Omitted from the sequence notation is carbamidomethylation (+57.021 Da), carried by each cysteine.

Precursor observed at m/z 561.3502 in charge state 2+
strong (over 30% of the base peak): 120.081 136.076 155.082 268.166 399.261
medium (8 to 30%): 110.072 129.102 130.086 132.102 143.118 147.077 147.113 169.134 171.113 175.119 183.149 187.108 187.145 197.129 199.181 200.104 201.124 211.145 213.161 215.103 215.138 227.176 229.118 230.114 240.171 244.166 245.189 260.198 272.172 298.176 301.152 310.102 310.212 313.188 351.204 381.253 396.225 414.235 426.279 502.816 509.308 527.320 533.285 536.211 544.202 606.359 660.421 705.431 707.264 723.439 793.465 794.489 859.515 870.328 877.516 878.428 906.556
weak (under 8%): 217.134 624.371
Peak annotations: y1 at 132.102, y2 at 245.189, y4 at 399.261, b2 at 227.176, b5 at 527.320, b6 at 624.371, b7 at 723.439, b9 at 877.516, y4-H2O at 381.253, b5-H2O at 509.308, b6-H2O at 606.359, b7-H2O at 705.431, a2 at 199.181, int(PGL) at 268.166, int(TPV) at 298.176, int(AQT) at 301.152, int(LAQ) at 313.188, int(PVPG) at 351.204, int(LAQT) at 414.235
Ranked matches:
  ILAQTPVPGLL: secure, 99%
Molecular formula: C53H92N12O14 | Theoretical neutral mass: 1120.6856 Da | Precursor error: +0.2 ppm | Explained intensity: 36% | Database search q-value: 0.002 | Protein: Clustered mitochondria protein 1 (CLU1, Q03690) | Residues: 486-496

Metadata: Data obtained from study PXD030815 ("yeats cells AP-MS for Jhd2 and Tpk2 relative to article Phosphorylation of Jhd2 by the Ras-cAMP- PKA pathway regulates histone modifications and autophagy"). The sample originates from Saccharomyces cerevisiae. The study asks how glucose availability, via the Ras-cAMP-PKA pathway, regulates histone H3K4 trimethylation through phosphorylation of the demethylase Jhd2 by the PKA subunit Tpk2. Affinity purification-mass spectrometry of tagged Jhd2 and Tpk2 from yeast was used to find interacting proteins and to map Jhd2 phosphorylation sites (S321, S340). Protease: trypsin. The mass spectrometer used was Q Exactive HF, with HCD as the fragmentation method.